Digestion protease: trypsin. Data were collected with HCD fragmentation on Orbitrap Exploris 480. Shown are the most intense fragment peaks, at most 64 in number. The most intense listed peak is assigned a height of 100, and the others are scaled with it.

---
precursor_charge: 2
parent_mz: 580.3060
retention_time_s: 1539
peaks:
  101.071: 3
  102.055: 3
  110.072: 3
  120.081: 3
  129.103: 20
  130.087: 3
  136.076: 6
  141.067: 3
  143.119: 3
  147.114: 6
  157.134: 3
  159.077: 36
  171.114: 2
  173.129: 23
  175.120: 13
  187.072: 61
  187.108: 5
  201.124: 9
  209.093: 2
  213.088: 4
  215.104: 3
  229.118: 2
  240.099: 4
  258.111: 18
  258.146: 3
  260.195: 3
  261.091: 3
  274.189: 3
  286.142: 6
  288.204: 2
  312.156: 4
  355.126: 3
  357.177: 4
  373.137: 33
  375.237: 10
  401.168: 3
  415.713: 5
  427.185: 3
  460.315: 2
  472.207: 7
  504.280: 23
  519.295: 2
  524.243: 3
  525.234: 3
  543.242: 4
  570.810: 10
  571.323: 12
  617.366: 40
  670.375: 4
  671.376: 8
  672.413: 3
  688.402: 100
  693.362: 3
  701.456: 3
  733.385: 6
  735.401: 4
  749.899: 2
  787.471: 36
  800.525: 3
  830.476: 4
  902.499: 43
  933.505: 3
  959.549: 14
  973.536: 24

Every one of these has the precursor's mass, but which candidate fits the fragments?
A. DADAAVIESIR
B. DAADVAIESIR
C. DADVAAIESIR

(B)
Tally of matched b and y ions: 10 for A, 14 for B and 11 for C.

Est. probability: 99%
Labelled peaks: 175.120 is y1, 288.204 is y2, 375.237 is y3, 504.280 is y4, 617.366 is y5, 688.402 is y6, 787.471 is y7, 902.499 is y8, 973.536 is y9, 187.072 is b2, 258.111 is b3, 373.137 is b4, 472.207 is b5, 543.242 is b6, 671.376 is y6-NH3, 240.099 is b3-H2O, 355.126 is b4-H2O, 525.234 is b6-H2O, 159.077 is a2, 143.119 is int(VA-CO), 171.114 is int(VA), 173.129 is int(SI-CO), 187.108 is int(DV-CO), 201.124 is int(SI), 215.104 is int(DV), 286.142 is int(ADV), 357.177 is int(AADV), 102.055 is imm E